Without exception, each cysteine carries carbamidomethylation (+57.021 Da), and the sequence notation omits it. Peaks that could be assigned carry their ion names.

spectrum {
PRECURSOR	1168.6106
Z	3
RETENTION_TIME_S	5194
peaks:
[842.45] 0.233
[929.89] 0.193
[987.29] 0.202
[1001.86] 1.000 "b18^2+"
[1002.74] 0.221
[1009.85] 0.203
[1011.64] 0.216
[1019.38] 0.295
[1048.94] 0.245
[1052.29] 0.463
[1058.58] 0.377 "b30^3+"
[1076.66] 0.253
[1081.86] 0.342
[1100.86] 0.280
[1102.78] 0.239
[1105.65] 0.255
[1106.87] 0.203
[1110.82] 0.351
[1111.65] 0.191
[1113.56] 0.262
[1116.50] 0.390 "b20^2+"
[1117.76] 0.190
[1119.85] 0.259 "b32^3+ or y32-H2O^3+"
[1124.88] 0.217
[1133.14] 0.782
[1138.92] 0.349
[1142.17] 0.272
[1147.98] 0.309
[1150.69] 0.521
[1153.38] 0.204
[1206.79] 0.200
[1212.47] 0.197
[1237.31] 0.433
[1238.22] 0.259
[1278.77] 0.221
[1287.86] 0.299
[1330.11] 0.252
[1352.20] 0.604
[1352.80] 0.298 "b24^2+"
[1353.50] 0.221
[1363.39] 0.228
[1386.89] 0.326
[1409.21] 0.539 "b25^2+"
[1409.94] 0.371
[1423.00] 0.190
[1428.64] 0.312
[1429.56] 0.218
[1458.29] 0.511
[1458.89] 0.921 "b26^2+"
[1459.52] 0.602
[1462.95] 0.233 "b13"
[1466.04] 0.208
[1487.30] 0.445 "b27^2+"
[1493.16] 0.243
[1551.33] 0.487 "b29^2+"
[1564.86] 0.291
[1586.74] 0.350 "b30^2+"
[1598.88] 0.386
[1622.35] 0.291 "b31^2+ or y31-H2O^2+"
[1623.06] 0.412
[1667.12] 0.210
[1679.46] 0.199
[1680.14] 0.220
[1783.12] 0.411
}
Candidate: ELIDSLSLSYNRAR[Deamidated]QAAITQEITEIVGGAAALE
Estimated probability: 0.45
Other possibilities: ELIDSLSLSYNR[Deamidated]ARQAAITQEITEIVGGAAALE - 0.30
The peaks do not settle the modification site.

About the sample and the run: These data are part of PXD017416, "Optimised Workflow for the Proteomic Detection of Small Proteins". Species of origin: Bacillus subtilis subsp. subtilis str. 168. Sample details: strain: 168 trp+; material: cells (intracellular proteins); extract: Lys-C digest; method: LTQ Orbitrap Elite, CID. Fragmentation = CID. MS2 resolution: low (0.5 m/z tolerance).